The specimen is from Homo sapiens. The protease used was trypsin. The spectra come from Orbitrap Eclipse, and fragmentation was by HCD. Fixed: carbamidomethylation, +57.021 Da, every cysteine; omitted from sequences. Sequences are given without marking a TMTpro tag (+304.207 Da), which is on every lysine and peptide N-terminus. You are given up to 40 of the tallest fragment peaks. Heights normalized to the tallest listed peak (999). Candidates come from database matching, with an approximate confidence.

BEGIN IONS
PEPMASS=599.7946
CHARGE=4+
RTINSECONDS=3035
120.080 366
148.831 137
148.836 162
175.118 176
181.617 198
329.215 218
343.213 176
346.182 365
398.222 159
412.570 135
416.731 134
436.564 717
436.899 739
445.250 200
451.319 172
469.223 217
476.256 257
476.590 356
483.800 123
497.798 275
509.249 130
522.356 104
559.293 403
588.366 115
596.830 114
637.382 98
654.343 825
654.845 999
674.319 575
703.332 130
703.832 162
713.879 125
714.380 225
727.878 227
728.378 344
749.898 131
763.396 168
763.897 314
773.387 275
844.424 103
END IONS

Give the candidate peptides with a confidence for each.
RPLWHES[+79.9663]DFAVDNVGNR
Confidence: confident, 99%

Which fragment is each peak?
* 120.080 = immonium F
* 175.118 = y1
* 346.182 = y3
* 445.250 = y4
* 469.223 = b8+++
* 497.798 = b5++
* 559.293 = y5
* 596.830 = b7-H3PO4++
* 654.343 = b8-H3PO4++
* 654.845 = b8-H3PO4++ isotope
* 674.319 = y6
* 703.332 = b8++
* 703.832 = b8++ isotope
* 727.878 = b9-H3PO4++
* 728.378 = b9-H3PO4++ isotope
* 763.396 = b10-H3PO4++
* 773.387 = y7
* 844.424 = y8